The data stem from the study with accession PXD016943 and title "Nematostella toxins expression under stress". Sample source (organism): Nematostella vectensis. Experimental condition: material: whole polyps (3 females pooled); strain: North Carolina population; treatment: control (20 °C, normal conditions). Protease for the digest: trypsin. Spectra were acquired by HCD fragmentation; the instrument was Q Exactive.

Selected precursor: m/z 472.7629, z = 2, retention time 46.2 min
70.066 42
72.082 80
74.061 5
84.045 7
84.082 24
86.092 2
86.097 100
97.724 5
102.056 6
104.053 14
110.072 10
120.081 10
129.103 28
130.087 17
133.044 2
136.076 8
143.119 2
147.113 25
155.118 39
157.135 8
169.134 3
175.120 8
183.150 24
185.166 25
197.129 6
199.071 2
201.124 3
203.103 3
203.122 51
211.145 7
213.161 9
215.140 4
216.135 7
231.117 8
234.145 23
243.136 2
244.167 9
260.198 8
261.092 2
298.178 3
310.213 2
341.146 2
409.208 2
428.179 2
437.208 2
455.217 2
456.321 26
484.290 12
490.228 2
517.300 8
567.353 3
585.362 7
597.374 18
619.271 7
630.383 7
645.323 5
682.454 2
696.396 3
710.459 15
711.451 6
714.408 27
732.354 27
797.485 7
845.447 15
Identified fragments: 147.113: y1 +K; 260.198: y2 +I; 456.321: y4 +PV; 585.362: y5 +E; 714.408: y6 +E; 845.447: y7 +M; 231.117: b2 +VM; 129.103: y1-H2O; 130.087: y1-NH3; 567.353: y5-H2O; 696.396: y6-H2O; 203.122: a2; 169.134: internal PV-CO; 185.166: internal VI-CO; 197.129: internal PV; 213.161: internal VI; 261.092: internal ME; 310.213: internal PVI; 455.217: internal EEPV; 70.066: immonium P; 72.082: immonium V; 84.045: immonium E-H2O; 84.082: immonium K-NH3; 86.097: immonium L/I; 102.056: immonium E; 104.053: immonium M
Suggested sequence: VMEEPVIK 99%
Modifications: none | Molecular formula: C42H73N9O13S | Precursor error: +6.8 ppm | Matched intensity: 64% | Backbone bonds with an ion: 6 of 7 | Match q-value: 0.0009 | Organism: Nematostella vectensis